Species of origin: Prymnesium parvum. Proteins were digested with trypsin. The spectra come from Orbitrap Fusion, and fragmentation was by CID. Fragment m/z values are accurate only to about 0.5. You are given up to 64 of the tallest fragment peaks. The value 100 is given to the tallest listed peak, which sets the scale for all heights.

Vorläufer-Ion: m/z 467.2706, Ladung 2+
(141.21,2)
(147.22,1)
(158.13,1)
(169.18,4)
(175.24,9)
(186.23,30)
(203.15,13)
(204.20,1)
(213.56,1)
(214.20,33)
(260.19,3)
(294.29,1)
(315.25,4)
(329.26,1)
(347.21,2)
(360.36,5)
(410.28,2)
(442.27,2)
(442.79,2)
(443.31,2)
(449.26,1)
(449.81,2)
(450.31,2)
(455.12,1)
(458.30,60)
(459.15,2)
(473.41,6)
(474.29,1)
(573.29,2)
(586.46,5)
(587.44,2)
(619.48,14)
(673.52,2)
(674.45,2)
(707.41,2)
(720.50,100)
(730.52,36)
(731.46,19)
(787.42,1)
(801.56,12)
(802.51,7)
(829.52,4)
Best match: NVTPYVLK
Certainty: possible, 50%
Could also be: NVTPYVIK - possible, 50%
The I/L forms fit the peaks equally well.
Peak annotations (top candidate):
y1 147.22
a2 186.23
b2 214.20
y2 260.19
b3 315.25
prec-H2O 2+ 458.30
y5 619.48
y6 720.50
y7-H2O 801.56